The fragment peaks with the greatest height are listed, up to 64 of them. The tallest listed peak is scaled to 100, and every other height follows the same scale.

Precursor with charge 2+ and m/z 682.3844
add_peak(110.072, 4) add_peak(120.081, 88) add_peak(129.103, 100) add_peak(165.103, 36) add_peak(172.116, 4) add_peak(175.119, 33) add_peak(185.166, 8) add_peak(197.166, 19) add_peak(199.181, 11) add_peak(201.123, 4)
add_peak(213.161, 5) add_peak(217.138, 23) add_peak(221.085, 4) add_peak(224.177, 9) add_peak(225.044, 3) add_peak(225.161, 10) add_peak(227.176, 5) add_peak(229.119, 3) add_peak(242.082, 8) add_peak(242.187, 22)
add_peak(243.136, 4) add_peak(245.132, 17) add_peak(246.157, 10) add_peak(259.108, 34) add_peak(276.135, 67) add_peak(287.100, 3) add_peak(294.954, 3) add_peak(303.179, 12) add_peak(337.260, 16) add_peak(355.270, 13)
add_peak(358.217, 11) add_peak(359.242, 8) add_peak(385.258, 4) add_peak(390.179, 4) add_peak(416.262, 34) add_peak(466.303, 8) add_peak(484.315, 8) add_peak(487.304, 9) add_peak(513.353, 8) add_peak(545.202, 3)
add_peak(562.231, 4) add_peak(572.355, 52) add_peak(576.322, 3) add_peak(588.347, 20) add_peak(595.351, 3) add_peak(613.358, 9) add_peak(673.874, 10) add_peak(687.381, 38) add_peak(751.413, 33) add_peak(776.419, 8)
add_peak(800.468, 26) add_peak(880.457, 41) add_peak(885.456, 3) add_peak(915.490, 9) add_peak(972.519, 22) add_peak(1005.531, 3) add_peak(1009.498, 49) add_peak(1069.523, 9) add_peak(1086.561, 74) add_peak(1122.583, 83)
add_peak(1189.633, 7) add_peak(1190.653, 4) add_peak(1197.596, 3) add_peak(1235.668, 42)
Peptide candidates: {"KLLEEYTQLAR": "confident, 99%"}
Molecular formula: C61H102N16O19
Calculated mass: 1362.7507 Da
Explained intensity: 36%
Cleavages seen: 10 of 10
Taxon: Homo sapiens
Order not fixed by the main ion series: none
Interpreted peaks:
add_peak(110.072, 4)(?) add_peak(120.081, 88)(?) add_peak(129.103, 100)(?) add_peak(165.103, 36)(?) add_peak(172.116, 4)(?) add_peak(175.119, 33)(y1+) add_peak(185.166, 8)(?) add_peak(197.166, 19)(?) add_peak(199.181, 11)(?) add_peak(201.123, 4)(?)
add_peak(213.161, 5)(?) add_peak(217.138, 23)(?) add_peak(221.085, 4)(?) add_peak(224.177, 9)(b2-H2O+) add_peak(225.044, 3)(?) add_peak(225.161, 10)(b2-NH3+) add_peak(227.176, 5)(?) add_peak(229.119, 3)(?) add_peak(242.082, 8)(?) add_peak(242.187, 22)(b2+)
add_peak(243.136, 4)(?) add_peak(245.132, 17)(?) add_peak(246.157, 10)(y2+) add_peak(259.108, 34)(?) add_peak(276.135, 67)(?) add_peak(287.100, 3)(?) add_peak(294.954, 3)(?) add_peak(303.179, 12)(?) add_peak(337.260, 16)(b3-H2O+) add_peak(355.270, 13)(b3+)
add_peak(358.217, 11)(?) add_peak(359.242, 8)(y3+) add_peak(385.258, 4)(?) add_peak(390.179, 4)(?) add_peak(416.262, 34)(?) add_peak(466.303, 8)(b4-H2O+) add_peak(484.315, 8)(b4+) add_peak(487.304, 9)(y4+) add_peak(513.353, 8)(?) add_peak(545.202, 3)(?)
add_peak(562.231, 4)(?) add_peak(572.355, 52)(?) add_peak(576.322, 3)(?) add_peak(588.347, 20)(y5+) add_peak(595.351, 3)(b5-H2O+) add_peak(613.358, 9)(b5+) add_peak(673.874, 10)(parent-NH3++) add_peak(687.381, 38)(?) add_peak(751.413, 33)(y6+) add_peak(776.419, 8)(b6+)
add_peak(800.468, 26)(?) add_peak(880.457, 41)(y7+) add_peak(885.456, 3)(?) add_peak(915.490, 9)(?) add_peak(972.519, 22)(?) add_peak(1005.531, 3)(b8+) add_peak(1009.498, 49)(y8+) add_peak(1069.523, 9)(?) add_peak(1086.561, 74)(?) add_peak(1122.583, 83)(y9+)
add_peak(1189.633, 7)(?) add_peak(1190.653, 4)(?) add_peak(1197.596, 3)(?) add_peak(1235.668, 42)(y10+)

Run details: Species: Homo sapiens. Frag. method: HCD.